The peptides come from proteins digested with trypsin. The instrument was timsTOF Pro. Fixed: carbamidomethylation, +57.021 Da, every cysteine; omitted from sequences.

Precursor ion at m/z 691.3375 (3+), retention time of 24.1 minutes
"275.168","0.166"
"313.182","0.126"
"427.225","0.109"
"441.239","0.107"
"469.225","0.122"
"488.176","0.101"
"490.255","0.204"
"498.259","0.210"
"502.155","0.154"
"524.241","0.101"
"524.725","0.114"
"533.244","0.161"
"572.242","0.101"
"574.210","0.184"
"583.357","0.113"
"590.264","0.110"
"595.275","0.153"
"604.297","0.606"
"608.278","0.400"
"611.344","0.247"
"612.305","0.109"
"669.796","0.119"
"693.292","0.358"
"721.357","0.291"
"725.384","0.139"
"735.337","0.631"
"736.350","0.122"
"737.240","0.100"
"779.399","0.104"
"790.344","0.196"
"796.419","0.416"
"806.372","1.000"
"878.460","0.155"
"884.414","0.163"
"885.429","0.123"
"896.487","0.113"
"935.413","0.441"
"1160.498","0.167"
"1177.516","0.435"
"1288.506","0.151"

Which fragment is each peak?
y2+ +QK	275.168
y4+ +NT	490.255
y5+ +N	604.297
y6+ +M	735.337
y7+ +A	806.372
y8+ +E	935.413
y10+ +NQ	1177.516
b3+ +AIQ	313.182
b4+ +Q	441.239
b5+ +G	498.259
b6+ +I	611.344
b7+ +N	725.384
b8+ +A	796.419
y10-NH3+	1160.498
b8-NH3+	779.399
b9-NH3+	878.460
IQQG internal	427.225

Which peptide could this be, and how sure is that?
AIQQGINAVNQEAMNNTQK [confident, 99%]

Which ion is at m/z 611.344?
m/z 611.344 is assigned as b6+, that is, the first 6 residues (AIQQGI), charge 1+.

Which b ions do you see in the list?
b3, b4, b5, b6, b7 and b8.

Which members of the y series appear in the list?
y2, y4, y5, y6, y7, y8 and y10.

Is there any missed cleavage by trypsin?
No, none.